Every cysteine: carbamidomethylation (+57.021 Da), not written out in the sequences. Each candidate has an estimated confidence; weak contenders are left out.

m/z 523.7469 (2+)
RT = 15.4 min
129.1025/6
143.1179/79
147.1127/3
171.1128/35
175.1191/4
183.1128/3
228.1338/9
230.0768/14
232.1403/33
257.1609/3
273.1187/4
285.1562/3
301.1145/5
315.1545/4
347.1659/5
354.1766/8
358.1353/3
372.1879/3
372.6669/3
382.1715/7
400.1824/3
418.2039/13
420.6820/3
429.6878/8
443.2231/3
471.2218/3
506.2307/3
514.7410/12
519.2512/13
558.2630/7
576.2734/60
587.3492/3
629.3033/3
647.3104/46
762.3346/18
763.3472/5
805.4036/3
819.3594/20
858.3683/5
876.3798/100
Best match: GLGGDAGTADGR
Confidence: 99%
Chemical formula: C40H67N15O18
Calculated monoisotopic mass: 1045.4789 Da
Precursor mass error: +0.4 ppm
Intensity explained: 92%
Neutral mass: 1045.479 Da
Residues whose order the peaks leave open: G1-L2
Fragment matches: 143.12 a2, 171.11 b2, 175.12 y1, 228.13 b3, 230.08 internal GGD, 232.14 y2, 257.16 a4, 285.16 b4, 301.11 internal GGDA, 315.15 y7-H2O 2+, 347.17 y3, 372.19 a5, 372.67 y8-H2O 2+, 382.17 b5-H2O, 400.18 b5, 418.20 y4, 429.69 y10-H2O 2+, 443.22 a6, 471.22 b6, 514.74 parent-H2O 2+, 519.25 y5, 558.26 y6-H2O, 576.27 y6, 629.30 y7-H2O, 647.31 y7, 762.33 y8, 819.36 y9, 858.37 y10-H2O, 876.38 y10

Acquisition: Recorded for this sample: run type: standard. Peptides were fragmented with HCD. The sample consists of synthetic peptides.